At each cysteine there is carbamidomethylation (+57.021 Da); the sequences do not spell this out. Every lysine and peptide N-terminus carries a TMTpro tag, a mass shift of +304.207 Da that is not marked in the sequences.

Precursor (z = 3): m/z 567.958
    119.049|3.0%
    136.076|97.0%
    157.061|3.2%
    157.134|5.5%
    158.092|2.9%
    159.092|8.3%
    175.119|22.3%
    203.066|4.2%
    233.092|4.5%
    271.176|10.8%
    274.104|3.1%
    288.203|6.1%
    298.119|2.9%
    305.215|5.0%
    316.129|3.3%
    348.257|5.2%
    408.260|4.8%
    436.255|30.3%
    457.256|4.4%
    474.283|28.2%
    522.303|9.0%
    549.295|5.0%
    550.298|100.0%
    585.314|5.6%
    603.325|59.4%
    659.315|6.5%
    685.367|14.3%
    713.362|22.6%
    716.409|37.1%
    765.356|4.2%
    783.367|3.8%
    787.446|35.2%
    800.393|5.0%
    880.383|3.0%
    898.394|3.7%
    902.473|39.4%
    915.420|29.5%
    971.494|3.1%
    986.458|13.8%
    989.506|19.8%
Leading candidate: MNYSDAIEWLR
Estimated confidence: confident
Runners-up: -
Calculated mass: 1700.8517 Da | Explained intensity: 94% | Backbone bonds with an ion: 10 of 10 | Observed mass: 1700.852 Da
Peaks accounted for:
550.298: b2
136.076: immonium Y
603.325: y4
902.473: y7
716.409: y5
787.446: y6
436.255: b1
915.420: b5
474.283: y3
713.362: b3
175.119: y1
989.506: y8
685.367: a3
986.458: b6
271.176: y2-NH3
522.303: a2
159.092: immonium W
288.203: y2
585.314: y4-H2O
305.215: cleaved tag
800.393: b4
408.260: a1
457.256: y3-NH3
203.066: SD internal
783.367: b4-NH3
898.394: b5-NH3
316.129: EW internal
274.104: SDA internal
971.494: y8-H2O
298.119: EW-H2O internal
158.092: y1-NH3

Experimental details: Material from Rattus norvegicus was analysed. Digested with trypsin. Recorded on Q Exactive HF.